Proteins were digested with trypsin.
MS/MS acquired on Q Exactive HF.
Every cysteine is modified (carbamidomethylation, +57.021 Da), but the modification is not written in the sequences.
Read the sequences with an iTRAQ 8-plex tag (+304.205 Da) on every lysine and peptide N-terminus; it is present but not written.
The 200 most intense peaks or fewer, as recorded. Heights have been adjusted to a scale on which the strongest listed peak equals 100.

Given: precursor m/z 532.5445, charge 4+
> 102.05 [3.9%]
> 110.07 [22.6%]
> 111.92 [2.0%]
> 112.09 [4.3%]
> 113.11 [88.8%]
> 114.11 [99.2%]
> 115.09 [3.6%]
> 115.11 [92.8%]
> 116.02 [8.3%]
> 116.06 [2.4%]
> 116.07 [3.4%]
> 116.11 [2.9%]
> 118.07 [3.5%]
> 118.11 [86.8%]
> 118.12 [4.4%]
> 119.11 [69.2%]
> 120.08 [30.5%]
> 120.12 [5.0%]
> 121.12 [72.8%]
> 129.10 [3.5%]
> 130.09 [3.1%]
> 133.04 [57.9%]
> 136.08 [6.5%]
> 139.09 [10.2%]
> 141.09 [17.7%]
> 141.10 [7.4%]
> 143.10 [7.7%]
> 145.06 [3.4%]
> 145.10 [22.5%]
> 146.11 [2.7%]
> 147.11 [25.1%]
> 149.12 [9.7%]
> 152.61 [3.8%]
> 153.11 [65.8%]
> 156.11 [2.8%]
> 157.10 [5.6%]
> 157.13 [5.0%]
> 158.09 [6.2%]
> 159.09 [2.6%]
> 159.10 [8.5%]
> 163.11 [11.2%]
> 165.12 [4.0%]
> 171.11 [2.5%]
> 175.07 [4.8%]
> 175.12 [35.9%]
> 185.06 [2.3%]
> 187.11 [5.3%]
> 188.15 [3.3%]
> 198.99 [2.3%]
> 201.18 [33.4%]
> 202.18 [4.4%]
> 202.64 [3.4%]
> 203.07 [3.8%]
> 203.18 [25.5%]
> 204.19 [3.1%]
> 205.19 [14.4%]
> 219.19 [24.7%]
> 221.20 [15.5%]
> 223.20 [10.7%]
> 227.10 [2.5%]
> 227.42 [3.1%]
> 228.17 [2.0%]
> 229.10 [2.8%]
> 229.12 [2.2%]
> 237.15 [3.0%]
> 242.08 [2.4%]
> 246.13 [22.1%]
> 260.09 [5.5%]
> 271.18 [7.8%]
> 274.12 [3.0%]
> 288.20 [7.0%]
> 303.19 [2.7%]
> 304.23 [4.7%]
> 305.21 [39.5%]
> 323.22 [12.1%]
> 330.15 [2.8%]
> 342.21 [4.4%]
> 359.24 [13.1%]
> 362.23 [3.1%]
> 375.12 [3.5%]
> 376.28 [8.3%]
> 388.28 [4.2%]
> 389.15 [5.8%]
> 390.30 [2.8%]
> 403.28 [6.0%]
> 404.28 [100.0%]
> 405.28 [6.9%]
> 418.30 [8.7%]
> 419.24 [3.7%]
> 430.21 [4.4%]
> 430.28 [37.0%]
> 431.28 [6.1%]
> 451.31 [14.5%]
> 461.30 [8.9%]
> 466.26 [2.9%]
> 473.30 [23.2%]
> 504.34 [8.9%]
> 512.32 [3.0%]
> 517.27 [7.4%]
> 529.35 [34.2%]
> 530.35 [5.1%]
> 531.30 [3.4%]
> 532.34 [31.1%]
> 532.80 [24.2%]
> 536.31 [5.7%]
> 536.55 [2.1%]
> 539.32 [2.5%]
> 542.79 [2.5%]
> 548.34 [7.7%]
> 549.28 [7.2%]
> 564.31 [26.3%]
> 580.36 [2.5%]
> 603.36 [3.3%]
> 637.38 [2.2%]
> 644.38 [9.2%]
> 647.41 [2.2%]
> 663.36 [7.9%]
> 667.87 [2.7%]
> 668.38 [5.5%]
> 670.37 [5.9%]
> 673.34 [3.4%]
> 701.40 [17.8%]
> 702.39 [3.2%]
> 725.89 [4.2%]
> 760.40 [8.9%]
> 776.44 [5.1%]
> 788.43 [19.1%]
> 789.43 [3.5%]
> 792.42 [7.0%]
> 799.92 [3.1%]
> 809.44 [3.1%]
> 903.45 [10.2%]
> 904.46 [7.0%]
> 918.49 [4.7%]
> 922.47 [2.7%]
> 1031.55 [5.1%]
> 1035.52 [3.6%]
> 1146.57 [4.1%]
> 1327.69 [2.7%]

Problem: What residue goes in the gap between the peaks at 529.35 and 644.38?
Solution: Observed difference: 115.03. Matching residue: aspartate (D). Residue mass: 115.03.

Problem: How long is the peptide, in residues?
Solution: Peptide length = 14 residues.

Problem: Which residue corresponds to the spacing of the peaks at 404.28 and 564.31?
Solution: That is a gap of 160.03, so it matches cysteine (C) with carbamidomethylation (residue mass 160.03).

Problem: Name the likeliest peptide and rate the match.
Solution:
1. VCIDKDSGDVAALR | 99%

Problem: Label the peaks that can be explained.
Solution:
b(1): 404.28
tag reporter: 114.11
tag reporter: 115.11
tag reporter: 113.11
tag reporter: 118.11
tag reporter: 121.12
tag reporter: 119.11
immonium C(cam): 133.04
y(4): 430.28
y(1): 175.12
y(5): 529.35
b(2): 564.31
y(8): 788.43
y(7): 701.40
y(3): 359.24
y(9): 903.45
y(6): 644.38
a(1): 376.28
int DKD: 663.36
y(2)-NH3: 271.18
b(4): 792.42
y(2): 288.20
b(1) 13C: 405.28
y(1)-NH3: 158.09
y(4) 13C: 431.28
b(6)++: 670.37
int CID: 389.15
a(2): 536.31
y(10)++: 668.38
int DSG: 260.09
y(5) 13C: 530.35
tag reporter: 120.12
tag reporter: 118.12
y(3)-NH3: 342.21
immonium R-NH3: 112.09
y(11)++: 725.89
y(8) 13C: 789.43
int DSGD: 375.12
b(9)++: 799.92
y(5)-NH3: 512.32
tag reporter: 116.11
int DSG-H2O: 242.08

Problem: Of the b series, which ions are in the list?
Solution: b1, b2, b4, b6 and b9.